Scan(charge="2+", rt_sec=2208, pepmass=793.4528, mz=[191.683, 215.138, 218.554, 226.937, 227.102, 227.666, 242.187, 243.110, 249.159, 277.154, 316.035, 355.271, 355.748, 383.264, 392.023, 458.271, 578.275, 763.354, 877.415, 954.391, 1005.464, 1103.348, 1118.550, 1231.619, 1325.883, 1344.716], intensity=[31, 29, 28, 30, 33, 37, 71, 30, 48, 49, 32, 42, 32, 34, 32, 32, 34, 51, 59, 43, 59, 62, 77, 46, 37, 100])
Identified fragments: y6 at 763.354, y7 +N at 877.415, y8 +Q at 1005.464, y9 +I at 1118.550, y10 +L at 1231.619, y11 +L at 1344.716, b2 +IK at 242.187, b3 +L at 355.271, internal QN at 243.110
Best candidate: IKLLIQNQDEMIK, 0.99
PTMs: none
Mass error: +0.1 ppm
Share of listed intensity explained: 46%
Bond coverage: 6 of 12
Organism: Chaetomium thermophilum
Precursor neutral mass: 1584.891 Da
Order taken from the database: I1-K2, Q8-K13

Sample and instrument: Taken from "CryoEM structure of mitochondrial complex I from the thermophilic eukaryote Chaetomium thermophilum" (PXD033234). Source species: Thermochaetoides thermophila. Sample conditions: material: purified mitochondrial complex I. The protein sample was treated with trypsin for digestion. Peptides were fragmented with HCD and the spectra were recorded on Orbitrap Fusion Lumos.